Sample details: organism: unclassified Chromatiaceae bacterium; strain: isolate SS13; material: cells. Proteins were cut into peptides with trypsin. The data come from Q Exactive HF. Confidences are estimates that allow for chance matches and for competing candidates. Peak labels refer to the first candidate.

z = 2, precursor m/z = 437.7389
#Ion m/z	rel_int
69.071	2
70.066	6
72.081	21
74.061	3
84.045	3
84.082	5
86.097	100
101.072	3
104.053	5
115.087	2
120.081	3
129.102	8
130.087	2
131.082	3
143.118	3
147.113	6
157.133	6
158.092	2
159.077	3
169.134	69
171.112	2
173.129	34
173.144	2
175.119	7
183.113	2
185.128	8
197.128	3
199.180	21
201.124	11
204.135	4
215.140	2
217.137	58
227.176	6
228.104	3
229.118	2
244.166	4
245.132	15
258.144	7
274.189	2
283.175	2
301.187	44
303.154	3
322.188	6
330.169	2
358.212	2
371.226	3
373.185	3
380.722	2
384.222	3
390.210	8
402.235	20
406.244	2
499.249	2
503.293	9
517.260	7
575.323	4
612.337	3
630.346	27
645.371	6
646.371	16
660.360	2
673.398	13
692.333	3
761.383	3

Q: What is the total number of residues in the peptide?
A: 8 residues in total.

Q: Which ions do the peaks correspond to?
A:
* 147.113 = y1
* 204.135 = y2
* 301.187 = y3
* 402.235 = y4
* 517.260 = y5
* 630.346 = y6
* 761.383 = y7
* 245.132 = b2
* 358.212 = b3
* 129.102 = y1-H2O
* 130.087 = y1-NH3
* 283.175 = y3-H2O
* 384.222 = y4-H2O
* 499.249 = y5-H2O
* 612.337 = y6-H2O
* 217.137 = a2
* 201.124 = int. LD-CO
* 229.118 = int. LD
* 70.066 = imm P
* 74.061 = imm T
* 84.082 = imm K-NH3
* 86.097 = imm L/I
* 104.053 = imm M

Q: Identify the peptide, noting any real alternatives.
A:
- LMLDTPGK [99%]

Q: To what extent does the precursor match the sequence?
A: That is an error of +0.3 ppm, since the calculated m/z is 437.7388.

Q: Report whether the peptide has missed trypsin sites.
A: No missed sites.